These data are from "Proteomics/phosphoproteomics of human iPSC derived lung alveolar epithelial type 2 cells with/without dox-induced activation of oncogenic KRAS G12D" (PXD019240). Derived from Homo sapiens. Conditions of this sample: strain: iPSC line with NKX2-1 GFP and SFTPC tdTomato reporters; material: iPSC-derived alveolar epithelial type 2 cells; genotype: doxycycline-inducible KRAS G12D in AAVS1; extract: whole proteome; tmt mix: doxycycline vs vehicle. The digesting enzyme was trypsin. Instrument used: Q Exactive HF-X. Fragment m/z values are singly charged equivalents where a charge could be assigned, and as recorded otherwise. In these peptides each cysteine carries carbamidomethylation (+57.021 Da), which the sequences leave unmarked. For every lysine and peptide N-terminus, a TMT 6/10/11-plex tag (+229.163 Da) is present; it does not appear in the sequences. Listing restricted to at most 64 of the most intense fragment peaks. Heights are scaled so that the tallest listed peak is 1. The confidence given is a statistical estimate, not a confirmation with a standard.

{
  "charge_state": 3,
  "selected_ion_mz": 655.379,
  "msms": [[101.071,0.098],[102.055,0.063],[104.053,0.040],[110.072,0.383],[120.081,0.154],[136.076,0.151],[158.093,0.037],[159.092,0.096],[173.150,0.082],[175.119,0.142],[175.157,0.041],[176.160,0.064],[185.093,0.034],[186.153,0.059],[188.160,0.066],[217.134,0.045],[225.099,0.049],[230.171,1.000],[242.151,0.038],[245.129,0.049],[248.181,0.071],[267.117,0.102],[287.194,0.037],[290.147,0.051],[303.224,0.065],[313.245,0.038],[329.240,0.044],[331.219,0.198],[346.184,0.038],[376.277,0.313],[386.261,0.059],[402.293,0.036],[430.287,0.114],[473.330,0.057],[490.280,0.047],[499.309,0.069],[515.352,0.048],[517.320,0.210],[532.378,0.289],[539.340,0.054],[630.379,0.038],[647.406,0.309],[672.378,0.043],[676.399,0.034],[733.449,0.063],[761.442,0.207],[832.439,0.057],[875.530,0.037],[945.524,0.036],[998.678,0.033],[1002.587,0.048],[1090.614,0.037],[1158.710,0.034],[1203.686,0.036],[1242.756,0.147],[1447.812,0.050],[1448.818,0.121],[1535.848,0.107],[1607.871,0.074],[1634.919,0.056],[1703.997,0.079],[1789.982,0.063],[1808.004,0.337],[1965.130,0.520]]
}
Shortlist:
1. TVSPFLQLSDDRK (0.99)
Intensity explained: 48%; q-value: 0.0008; Species: Homo sapiens; Observed mass: 1963.115 Da
Identified fragments:
mz,ion
376.277,y1
532.378,y2
647.406,y3
1090.614,y7
1203.686,y8
1447.812,y10
331.219,b1
430.287,b2
517.320,b3
761.442,b5
1002.587,b7
515.352,y2-17
630.379,y3-17
832.439,y5-17
945.524,y6-17
499.309,b3-18
303.224,a1
402.293,a2
733.449,a5
101.071,immonium Q
120.081,immonium F
230.171,tag ion